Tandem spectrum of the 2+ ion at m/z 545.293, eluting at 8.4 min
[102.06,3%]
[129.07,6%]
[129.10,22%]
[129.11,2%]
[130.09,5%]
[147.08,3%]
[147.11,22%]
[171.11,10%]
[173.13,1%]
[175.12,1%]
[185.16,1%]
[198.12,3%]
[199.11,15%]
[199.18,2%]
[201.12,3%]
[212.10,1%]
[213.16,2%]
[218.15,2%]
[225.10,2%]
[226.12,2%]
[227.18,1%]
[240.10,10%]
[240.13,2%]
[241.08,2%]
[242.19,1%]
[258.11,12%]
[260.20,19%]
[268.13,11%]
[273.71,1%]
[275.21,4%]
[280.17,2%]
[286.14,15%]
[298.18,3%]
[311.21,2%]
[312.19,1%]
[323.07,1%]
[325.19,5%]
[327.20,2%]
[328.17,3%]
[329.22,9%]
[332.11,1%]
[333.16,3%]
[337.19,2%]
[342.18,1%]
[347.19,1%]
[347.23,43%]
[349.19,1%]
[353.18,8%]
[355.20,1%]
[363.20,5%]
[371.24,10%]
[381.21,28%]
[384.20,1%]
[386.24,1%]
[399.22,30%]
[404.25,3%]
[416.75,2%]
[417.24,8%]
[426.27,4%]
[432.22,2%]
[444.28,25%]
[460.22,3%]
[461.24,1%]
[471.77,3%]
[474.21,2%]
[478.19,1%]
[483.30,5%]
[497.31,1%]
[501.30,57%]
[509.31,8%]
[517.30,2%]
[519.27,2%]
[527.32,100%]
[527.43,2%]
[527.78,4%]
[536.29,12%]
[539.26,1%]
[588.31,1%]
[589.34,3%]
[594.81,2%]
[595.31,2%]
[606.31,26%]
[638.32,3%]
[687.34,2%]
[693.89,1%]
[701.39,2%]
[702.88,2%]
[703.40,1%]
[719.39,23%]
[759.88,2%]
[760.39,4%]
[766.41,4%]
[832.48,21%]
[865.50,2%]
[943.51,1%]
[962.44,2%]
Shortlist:
- EQIISDEKK, 99%
Modified residues: none | Backbone bonds with an ion: 6 of 8 | From protein: Acetylornithine aminotransferase (argD, Q6LY90) | Location: 7-15 | Organism: Methanococcus maripaludis | Neutral mass: 1088.571 Da | Order not fixed by the main ion series: E1-Q2, S5-D6
Ion assignments: a1 102.06; y1-H2O 129.10; y1-NH3 130.09; y1 147.11; b2-H2O 240.10; b2-NH3 241.08; b2 258.11; y2 275.21; SDE internal 332.11; b3-H2O 353.18; y3-H2O 386.24; y3 404.25; y7++ 416.75; y8-H2O++ 471.77; precursor-H2O++ 536.29; y5 606.31; y6 719.39; y7 832.48; y8-NH3 943.51

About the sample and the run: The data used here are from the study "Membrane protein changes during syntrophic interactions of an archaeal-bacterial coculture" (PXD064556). Species in the dataset: Nitratidesulfovibrio vulgaris str. Hildenborough and Methanococcus maripaludis S2. Experimental condition: treatment: monoculture; material: whole cells; medium: CCMA medium, anaerobic, 37 °C; time: stationary phase. The peptides result from digestion with trypsin. Note that the data were acquired on Orbitrap Exploris 480 with HCD fragmentation.